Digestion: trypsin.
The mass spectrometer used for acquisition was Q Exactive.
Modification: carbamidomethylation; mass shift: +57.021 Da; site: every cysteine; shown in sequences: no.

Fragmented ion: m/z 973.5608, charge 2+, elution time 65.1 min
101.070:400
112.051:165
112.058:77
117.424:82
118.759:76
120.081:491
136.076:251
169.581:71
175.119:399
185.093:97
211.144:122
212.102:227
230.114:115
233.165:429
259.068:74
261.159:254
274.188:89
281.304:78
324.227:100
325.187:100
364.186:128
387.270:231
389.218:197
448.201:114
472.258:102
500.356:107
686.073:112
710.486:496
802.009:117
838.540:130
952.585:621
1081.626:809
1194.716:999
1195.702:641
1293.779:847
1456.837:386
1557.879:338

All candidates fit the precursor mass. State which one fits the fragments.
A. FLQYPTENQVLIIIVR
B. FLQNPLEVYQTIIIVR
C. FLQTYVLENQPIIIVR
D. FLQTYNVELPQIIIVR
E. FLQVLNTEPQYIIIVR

(C)

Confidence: very strong, 99%
Matched peaks:
- immonium Q, 101.070
- immonium F, 120.081
- immonium Y, 136.076
- y1, 175.119
- int(PI), 211.144
- int(QT-H2O), 212.102
- int(QT), 230.114
- a2, 233.165
- b2, 261.159
- y2, 274.188
- int(PII), 324.227
- int(TYV), 364.186
- y3, 387.270
- b3, 389.218
- b4-H2O, 472.258
- y4, 500.356
- y6, 710.486
- y7, 838.540
- y8, 952.585
- y9, 1081.626
- y10, 1194.716
- y11, 1293.779
- y12, 1456.837
- y13, 1557.879